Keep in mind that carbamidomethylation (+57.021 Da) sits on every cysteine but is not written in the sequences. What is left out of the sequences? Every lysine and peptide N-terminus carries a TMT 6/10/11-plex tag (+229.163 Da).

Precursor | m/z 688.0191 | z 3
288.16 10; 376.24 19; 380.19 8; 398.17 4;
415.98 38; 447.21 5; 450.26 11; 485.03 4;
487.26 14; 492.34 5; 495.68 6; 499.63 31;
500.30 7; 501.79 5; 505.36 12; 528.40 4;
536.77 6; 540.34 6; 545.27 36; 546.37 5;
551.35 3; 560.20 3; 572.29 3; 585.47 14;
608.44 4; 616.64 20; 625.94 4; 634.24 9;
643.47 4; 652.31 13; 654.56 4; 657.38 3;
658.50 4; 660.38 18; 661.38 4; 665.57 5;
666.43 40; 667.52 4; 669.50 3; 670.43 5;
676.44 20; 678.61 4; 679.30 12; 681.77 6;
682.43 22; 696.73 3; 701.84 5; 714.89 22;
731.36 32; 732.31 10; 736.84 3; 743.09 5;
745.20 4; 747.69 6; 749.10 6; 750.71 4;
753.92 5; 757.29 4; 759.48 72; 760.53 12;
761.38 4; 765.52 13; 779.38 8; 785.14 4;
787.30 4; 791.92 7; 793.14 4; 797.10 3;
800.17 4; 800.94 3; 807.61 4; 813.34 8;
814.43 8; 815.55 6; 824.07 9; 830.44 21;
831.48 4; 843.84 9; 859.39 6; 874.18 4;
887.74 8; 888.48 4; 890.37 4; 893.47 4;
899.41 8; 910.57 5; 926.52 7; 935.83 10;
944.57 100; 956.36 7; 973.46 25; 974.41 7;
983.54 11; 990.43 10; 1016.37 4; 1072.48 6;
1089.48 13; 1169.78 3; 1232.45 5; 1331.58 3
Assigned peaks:
288.16	y2 +LR
545.27	y4 +EQ
731.36	y5 +W
973.46	y7 +NQ
487.26	y7++
1072.48	y8 +V
616.64	y9++ +C
652.31	y10++ +A
701.84	y11++ +V
660.38	b4
830.44	b6 +VA
415.98	b6++
990.43	b7 +C
495.68	b7++
1089.48	b8 +V
1331.58	b10 +NQ
666.43	b10++
824.07	b12++ +WE
887.74	b13++ +Q
944.57	b14++ +L
759.48	b11++ or b5
546.37	y4 isotope
661.38	b4 isotope
732.31	y5 isotope
831.48	b6 isotope
974.41	y7 isotope
Best match: DMLAVACVNQWEQLR, 99%
Error: +0.8 ppm; Matched intensity: 51%; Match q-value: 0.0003; Protein: E3 ubiquitin-protein ligase TRIM47 (TRIM47, Q96LD4); Neutral mass: 2061.035 Da

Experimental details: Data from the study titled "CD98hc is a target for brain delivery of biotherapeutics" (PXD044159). The sample was prepared from Homo sapiens. The protease used was trypsin. The instrument was Orbitrap Fusion, and the fragmentation method was CID. MS2 resolution: low (0.5 m/z tolerance).